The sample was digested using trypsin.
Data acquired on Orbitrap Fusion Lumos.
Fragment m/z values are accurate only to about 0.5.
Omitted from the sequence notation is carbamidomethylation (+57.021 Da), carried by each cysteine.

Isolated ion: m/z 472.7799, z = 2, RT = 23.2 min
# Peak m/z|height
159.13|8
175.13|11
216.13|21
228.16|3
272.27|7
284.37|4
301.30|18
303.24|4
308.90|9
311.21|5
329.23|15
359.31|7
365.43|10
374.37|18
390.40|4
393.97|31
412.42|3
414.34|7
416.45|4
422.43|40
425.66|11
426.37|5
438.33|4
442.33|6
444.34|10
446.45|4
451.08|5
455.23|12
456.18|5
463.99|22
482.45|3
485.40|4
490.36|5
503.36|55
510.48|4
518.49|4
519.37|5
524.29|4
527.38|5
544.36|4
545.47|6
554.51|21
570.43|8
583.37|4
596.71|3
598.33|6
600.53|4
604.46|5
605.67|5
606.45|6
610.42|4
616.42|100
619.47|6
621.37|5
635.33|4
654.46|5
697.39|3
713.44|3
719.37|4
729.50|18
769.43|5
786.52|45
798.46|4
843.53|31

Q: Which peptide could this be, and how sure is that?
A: TGGLLEAKR - secure

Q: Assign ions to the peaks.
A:
y1 175.13
y2 303.24
y3 374.37
y4 503.36
y5 616.42
y5++ 308.90
y6 729.50
y6++ 365.43
y7 786.52
y7++ 393.97
y8 843.53
y8++ 422.43
b2 159.13
b3 216.13
b4 329.23
b5 442.33
y4-H2O 485.40
y5-H2O 598.33
b4-H2O 311.21
a5 414.34
prec-H2O++ 463.99